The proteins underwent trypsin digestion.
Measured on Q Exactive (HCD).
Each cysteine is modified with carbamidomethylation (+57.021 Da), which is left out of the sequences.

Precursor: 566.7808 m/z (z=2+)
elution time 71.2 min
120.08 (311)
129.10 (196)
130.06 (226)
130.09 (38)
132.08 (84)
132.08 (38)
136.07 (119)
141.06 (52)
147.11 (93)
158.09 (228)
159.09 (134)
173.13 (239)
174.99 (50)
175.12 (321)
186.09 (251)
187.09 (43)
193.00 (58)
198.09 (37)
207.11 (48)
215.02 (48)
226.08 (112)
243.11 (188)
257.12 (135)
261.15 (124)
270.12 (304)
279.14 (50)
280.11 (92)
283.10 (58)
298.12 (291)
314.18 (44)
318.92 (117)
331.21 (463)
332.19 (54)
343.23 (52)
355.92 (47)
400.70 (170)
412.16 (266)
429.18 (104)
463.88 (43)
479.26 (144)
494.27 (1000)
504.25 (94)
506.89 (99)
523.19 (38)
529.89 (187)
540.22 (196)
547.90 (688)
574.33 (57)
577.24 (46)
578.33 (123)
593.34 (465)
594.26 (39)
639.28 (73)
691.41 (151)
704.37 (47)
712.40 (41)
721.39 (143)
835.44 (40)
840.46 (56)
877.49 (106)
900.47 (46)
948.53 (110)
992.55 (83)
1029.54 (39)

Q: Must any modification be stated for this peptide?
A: Yes. What should be reported: cyclisation to pyroglutamate on the N-terminus.

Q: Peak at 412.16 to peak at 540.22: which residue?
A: With a residue mass of 128.06, glutamine (Q) matches the gap of 128.06.

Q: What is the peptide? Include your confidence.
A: [-17.0265]-QWNQVYGVR
Posterior probability: 99%
Close rivals: none close

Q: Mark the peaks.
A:
m/z 136.07: Y immonium
m/z 158.09: y1-NH3+
m/z 159.09: W immonium
m/z 175.12: y1+
m/z 243.11: int NQ
m/z 270.12: a2+
m/z 280.11: b2-H2O+
m/z 298.12: b2+
m/z 314.18: y3-NH3+
m/z 331.21: y3+
m/z 412.16: b3+
m/z 429.18: int WNQ
m/z 494.27: y4+
m/z 523.19: b4-NH3+
m/z 540.22: b4+
m/z 593.34: y5+
m/z 639.28: b5+
m/z 704.37: y6-NH3+
m/z 721.39: y6+
m/z 835.44: y7+